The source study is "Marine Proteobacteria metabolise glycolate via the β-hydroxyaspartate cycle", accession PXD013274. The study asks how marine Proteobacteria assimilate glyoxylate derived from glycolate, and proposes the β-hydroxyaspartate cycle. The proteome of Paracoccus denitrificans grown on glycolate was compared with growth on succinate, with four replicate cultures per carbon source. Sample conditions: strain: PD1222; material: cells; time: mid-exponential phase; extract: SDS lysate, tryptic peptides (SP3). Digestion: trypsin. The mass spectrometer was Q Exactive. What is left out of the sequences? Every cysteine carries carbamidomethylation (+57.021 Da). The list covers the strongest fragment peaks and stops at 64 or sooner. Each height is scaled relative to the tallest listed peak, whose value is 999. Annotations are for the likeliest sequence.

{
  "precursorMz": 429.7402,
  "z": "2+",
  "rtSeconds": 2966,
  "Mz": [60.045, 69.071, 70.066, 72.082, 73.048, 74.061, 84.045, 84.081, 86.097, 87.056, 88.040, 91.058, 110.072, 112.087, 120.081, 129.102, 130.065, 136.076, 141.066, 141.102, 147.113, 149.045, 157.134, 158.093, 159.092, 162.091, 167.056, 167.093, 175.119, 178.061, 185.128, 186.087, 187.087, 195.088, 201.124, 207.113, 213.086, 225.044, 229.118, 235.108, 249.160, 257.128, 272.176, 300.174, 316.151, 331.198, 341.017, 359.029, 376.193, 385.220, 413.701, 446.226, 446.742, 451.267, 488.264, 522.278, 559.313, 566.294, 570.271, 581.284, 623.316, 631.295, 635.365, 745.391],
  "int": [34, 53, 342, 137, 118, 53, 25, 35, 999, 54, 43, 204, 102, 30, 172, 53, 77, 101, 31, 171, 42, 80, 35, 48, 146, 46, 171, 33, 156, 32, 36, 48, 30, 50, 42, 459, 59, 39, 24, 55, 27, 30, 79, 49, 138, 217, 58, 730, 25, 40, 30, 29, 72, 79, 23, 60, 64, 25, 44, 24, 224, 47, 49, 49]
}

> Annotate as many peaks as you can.
86.10 immonium L/I
70.07 immonium P
331.20 y3+
159.09 immonium W
272.18 a2+
559.31 y5+
129.10 y1-H2O+
300.17 b2+
745.39 y6+
88.04 immonium D
147.11 y1+
84.08 immonium K-NH3
60.05 immonium S
446.23 y4+

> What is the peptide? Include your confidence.
IWLDPSK
Confidence: 0.98

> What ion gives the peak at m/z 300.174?
For m/z 300.174, the assignment is b2+: the first 2 residues (IW), charge 1+.